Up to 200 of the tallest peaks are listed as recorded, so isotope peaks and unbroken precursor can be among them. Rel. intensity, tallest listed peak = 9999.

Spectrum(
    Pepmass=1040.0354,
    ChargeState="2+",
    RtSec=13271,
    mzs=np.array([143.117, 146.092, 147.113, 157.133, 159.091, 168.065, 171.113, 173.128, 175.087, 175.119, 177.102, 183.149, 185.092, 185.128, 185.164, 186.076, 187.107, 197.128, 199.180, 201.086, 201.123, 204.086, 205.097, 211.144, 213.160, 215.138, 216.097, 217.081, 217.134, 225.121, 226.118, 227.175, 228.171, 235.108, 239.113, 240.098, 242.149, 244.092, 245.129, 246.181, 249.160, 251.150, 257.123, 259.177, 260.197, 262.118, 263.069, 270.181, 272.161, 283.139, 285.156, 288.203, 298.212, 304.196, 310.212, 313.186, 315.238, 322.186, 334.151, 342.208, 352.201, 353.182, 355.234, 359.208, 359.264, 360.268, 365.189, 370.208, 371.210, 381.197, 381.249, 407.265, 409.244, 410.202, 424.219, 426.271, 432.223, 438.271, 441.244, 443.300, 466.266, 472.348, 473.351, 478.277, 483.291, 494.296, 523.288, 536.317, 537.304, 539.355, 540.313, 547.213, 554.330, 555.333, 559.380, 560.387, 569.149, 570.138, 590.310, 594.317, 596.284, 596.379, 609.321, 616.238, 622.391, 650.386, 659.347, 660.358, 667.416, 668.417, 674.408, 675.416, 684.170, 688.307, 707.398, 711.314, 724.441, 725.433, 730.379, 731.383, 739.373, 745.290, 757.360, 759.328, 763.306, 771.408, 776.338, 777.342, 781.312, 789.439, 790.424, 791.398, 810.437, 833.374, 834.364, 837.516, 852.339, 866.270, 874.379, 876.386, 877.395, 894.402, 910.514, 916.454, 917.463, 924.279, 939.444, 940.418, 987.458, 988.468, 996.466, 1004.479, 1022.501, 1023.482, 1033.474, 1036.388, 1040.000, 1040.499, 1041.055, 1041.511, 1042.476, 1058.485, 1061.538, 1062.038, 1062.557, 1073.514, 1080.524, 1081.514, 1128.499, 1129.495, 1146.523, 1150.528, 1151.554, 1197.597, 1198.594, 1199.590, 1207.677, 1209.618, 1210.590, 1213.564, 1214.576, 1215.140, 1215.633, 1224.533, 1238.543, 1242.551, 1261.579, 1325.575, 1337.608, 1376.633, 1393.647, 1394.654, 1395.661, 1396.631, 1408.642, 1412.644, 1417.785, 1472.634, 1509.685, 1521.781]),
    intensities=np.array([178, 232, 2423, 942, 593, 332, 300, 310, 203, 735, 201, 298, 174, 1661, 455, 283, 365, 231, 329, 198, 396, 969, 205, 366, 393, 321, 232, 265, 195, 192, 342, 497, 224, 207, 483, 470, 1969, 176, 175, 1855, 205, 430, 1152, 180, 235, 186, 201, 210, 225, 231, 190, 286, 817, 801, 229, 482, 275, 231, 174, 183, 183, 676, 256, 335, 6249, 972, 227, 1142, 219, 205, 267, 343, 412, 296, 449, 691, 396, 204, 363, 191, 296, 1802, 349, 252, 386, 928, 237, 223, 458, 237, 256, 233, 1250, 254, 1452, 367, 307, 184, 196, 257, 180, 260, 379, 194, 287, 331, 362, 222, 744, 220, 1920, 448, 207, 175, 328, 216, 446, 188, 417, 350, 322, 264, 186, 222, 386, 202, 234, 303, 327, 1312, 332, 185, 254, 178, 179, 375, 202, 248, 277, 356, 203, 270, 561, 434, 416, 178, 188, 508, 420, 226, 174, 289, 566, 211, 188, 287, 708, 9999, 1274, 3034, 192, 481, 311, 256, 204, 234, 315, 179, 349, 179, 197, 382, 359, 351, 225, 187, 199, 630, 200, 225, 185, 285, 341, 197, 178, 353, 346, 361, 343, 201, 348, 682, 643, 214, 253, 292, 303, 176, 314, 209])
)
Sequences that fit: {"AILQQLGLNSTC[Trioxidation]DDSILVK": "strong"}
Modifications: trioxidation on C12; Molecular formula: C87H151N23O33S; Monoisotopic mass: 2078.0565 Da; Precursor mass error: -0.1 ppm; Matched intensity: 41%; Bond coverage: 16 of 18; Measured neutral mass: 2078.056 Da; Stretches of unproven order: A1-I2, S10-T11
Peak annotations: 143.117 int LG-28, 147.113 y1, 157.133 a2, 171.113 int LG, 173.128 int SI-28, 185.128 b2, 185.164 int LV-28, 199.180 int IL-28, 201.123 int SI, 213.160 int LV, 227.175 int IL, 228.171 y2-18, 242.149 int LQ, 246.181 y2, 257.123 int QQ, 285.156 int GLN, 298.212 b3, 355.234 int ILQ, 359.264 y3, 360.268 y3 iso1, 370.208 int LQQ, 371.210 int LQQ iso1, 409.244 b4-17, 426.271 b4, 472.348 y4, 473.351 y4 iso1, 483.291 int ILQQ, 536.317 b5-18, 537.304 b5-17, 554.330 b5, 555.333 b5 iso1, 559.380 y5, 560.387 y5 iso1, 650.386 b6-17, 667.416 b6, 668.417 b6 iso1, 674.408 y6, 675.416 y6 iso1, 724.441 b7, 789.439 y7, 837.516 b8, 940.418 y8, 1128.499 y10, 1129.495 y10 iso1, 1224.533 y11-18, 1242.551 y11, 1394.654 y13-18, 1395.661 y13-18 iso1, 1412.644 y13

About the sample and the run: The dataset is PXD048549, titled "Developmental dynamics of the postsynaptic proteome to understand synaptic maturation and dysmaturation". Species listed for the study: Callithrix jacchus and Mus musculus. Sample conditions: health: normal; time: adult; extract: postsynaptic density fraction. Proteolysis: trypsin. Precursors were fragmented using HCD; instrument: Q Exactive HF-X.